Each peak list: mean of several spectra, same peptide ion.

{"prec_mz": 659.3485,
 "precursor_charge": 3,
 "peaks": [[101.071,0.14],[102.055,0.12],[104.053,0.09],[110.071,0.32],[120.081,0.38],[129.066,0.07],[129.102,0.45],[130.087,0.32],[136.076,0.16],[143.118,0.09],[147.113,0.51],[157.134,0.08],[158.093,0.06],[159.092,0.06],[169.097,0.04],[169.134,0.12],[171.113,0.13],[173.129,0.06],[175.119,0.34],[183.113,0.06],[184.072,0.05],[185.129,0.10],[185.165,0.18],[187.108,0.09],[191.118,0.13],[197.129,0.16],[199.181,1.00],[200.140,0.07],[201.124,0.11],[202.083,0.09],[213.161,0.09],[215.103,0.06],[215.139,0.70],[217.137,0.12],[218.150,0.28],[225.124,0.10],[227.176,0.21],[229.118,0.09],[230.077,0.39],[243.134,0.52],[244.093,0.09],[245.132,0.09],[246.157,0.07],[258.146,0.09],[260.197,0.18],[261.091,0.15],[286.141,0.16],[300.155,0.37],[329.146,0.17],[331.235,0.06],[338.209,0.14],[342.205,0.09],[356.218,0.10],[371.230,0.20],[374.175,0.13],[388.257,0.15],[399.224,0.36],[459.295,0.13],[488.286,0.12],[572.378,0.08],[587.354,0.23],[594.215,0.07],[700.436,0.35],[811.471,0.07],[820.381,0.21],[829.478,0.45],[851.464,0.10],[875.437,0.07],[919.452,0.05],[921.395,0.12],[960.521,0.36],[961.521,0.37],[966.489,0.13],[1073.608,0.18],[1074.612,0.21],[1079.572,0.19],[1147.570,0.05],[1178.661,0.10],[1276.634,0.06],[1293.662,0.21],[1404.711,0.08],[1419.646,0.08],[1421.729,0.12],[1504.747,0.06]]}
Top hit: LINDVQDVLDEQLAGLAK + a sodium ion in place of a proton (+21.982 Da) (site open)
How sure: 99%
Protein's organism: Escherichia coli
Ion assignments:
* 101.07 = imm(Q)
* 102.06 = imm(E)
* 129.10 = y1-18
* 130.09 = y1-17
* 147.11 = y1
* 199.18 = a2
* 200.14 = y2-18
* 201.12 = y2-17
* 218.15 = y2
* 227.18 = b2
* 329.15 = NDV internal
* 331.24 = y3
* 342.21 = y7-17^2+
* 371.23 = y4-17
* 388.26 = y4
* 459.30 = y5
* 572.38 = y6
* 700.44 = y7
* 811.47 = y8-18
* 829.48 = y8
* 875.44 = y16^2+
* 966.49 = y9
* 1079.57 = y10
* 1147.57 = b10
* 1293.66 = y12
* 1421.73 = y13

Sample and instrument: Sample source (organism): Escherichia coli. Fragmentation technique: HCD.